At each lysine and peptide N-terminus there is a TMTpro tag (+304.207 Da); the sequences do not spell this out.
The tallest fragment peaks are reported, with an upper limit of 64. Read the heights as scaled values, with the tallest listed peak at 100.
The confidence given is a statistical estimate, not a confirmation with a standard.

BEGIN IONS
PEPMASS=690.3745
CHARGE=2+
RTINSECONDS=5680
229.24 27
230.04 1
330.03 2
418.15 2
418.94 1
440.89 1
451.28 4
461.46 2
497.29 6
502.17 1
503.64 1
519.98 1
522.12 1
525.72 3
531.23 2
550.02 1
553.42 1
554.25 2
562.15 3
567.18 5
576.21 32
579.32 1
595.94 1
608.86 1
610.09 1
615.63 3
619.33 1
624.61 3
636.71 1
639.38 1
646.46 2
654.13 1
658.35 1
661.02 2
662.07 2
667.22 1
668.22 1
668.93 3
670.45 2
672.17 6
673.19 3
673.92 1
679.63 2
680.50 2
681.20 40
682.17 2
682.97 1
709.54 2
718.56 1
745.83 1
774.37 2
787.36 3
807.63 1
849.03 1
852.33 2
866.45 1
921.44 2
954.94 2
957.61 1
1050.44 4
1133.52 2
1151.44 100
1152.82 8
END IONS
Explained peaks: 229.24 (y2); 330.03 (y3); 531.23 (b2); 681.20 (prec-18^2+); 774.37 (b4); 921.44 (b5); 1050.44 (b6); 1151.44 (b7)
Sequence: LLDQM[+15.9949]ETPL, probability 0.99
Molecular formula: C54[13C]7H103N11[15N]2O20S
Monoisotopic mass: 1378.7339 Da
Mass error: +0.4 ppm
Backbone bonds with an ion: 5 of 8
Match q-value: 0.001
Source protein: Cathepsin G (CTSG, P08311)
Residues: 247-255
Taxon: Homo sapiens
Precursor neutral mass: 1378.734 Da
Order not fixed by the main ion series: L1-L2, D3-Q4, P8-L9

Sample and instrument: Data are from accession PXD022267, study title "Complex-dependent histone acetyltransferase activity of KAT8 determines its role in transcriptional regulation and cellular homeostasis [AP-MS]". Species of origin: Homo sapiens. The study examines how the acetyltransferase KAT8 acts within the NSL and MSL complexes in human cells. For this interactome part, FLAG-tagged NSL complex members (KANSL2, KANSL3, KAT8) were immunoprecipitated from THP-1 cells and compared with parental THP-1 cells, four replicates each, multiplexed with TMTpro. Sample conditions: strain: THP-1; material: cells, anti-FLAG immunoprecipitate; treatment: anti-FLAG pull-down; mixed bait: parental, FLAG-KANSL2, FLAG-KANSL3, FLAG-KAT8. Proteins were digested with trypsin. Peptides were fragmented with CID and the spectra were recorded on Orbitrap Fusion Lumos. The fragment scans are low resolution (about ±0.5 m/z).